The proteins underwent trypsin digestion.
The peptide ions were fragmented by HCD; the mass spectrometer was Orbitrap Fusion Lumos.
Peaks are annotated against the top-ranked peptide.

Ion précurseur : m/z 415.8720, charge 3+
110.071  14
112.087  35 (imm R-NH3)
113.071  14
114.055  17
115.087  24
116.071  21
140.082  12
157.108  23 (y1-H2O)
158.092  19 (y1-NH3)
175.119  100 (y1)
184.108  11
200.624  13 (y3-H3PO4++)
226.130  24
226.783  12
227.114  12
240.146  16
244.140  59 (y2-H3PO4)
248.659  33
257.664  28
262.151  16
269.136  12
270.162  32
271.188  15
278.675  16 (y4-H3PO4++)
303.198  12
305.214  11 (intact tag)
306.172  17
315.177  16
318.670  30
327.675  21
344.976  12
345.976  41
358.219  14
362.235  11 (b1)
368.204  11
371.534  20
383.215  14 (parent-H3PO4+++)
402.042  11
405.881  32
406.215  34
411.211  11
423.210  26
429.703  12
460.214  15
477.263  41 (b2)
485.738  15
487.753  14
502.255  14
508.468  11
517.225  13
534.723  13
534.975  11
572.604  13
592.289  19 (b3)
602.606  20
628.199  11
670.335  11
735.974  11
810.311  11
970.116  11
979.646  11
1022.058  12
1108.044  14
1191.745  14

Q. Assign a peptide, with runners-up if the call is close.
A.
1) [+304.2071]-GDDRRS[+79.9663]R, 99%

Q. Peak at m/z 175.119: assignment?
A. m/z 175.119 is assigned as y1, that is, the last residue (R), charge 1+.

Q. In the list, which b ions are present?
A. b1, b2 and b3.

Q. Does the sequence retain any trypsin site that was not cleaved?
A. 2 (after R4 and R5).

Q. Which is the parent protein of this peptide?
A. Probable ATP-dependent RNA helicase DDX46 (DDX46, Q7L014), residues 35 to 41.